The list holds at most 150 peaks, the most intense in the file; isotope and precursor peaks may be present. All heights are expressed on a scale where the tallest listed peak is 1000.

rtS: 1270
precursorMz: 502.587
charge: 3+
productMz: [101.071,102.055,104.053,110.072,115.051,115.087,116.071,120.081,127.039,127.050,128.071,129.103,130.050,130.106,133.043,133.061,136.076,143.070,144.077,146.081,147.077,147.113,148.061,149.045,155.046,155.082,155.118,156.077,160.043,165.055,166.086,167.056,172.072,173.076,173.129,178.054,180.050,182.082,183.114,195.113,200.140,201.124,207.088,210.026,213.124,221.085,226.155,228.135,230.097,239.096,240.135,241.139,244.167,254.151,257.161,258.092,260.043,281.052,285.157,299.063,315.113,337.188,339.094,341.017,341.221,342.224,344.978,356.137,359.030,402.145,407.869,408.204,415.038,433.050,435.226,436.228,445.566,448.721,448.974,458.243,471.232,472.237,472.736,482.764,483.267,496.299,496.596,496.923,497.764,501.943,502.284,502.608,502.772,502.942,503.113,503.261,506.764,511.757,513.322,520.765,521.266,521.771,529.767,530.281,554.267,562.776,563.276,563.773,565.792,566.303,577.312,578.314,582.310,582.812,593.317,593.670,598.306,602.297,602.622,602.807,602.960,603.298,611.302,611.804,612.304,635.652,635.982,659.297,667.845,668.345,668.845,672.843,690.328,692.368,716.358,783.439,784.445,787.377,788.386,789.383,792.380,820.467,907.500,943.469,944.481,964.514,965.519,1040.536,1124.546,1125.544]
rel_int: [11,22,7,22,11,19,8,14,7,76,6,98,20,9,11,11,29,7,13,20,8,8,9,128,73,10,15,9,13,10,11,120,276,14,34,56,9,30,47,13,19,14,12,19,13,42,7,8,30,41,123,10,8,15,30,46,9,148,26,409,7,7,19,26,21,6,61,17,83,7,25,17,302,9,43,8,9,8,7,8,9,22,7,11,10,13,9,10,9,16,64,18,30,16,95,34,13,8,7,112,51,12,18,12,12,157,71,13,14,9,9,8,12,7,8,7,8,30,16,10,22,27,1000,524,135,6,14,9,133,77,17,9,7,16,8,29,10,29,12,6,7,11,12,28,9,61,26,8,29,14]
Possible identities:
#1 GNIPC(cam)GSKEKPGVY, 0.99
PTMs: carbamidomethylation on C5; Monoisotopic mass: 1504.7344 Da; Share of listed intensity explained: 50%; Taxon: Homo sapiens; Residues whose order the peaks leave open: G1-N2, E9-K10, P11-V13
Peak annotations: 102.055 = imm(E), 133.043 = imm(C(cam)), 136.076 = imm(Y), 144.077 = a2, 155.046 = b2-NH3, 155.082 = internal-PG, 172.072 = b2, 173.076 = b2 M+1, 182.082 = y1, 200.140 = internal-NI-CO, 226.155 = internal-KP, 228.135 = internal-NI, 230.097 = internal-PC(cam)-CO, 254.151 = internal-PGV, 257.161 = a3, 258.092 = internal-PC(cam), 285.157 = b3, 315.113 = internal-PC(cam)G, 402.145 = internal-PC(cam)GS, 407.869 = y11^3, 408.204 = y11^3 M+1, 435.226 = y4, 436.228 = y4 M+1, 445.566 = y12^3, 482.764 = y9^2, 483.267 = y9^2 M+1, 554.267 = y10-NH3^2, 562.776 = y10^2, 563.276 = y10^2 M+1, 563.773 = y10^2 M+2, 602.297 = y11-H2O^2, 611.302 = y11^2, 611.804 = y11^2 M+1, 612.304 = y11^2 M+2, 667.845 = y12^2, 668.345 = y12^2 M+1, 668.845 = y12^2 M+2, 692.368 = y6, 716.358 = y13-NH3^2, 820.467 = y7, 907.500 = y8, 964.514 = y9, 965.519 = y9 M+1, 1124.546 = y10, 1125.544 = y10 M+1

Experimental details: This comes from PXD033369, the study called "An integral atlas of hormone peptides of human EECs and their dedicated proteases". The sample analysed here came from Homo sapiens. Enzyme: none (no digestion step). The experiment used Orbitrap Exploris 480 as its mass spectrometer.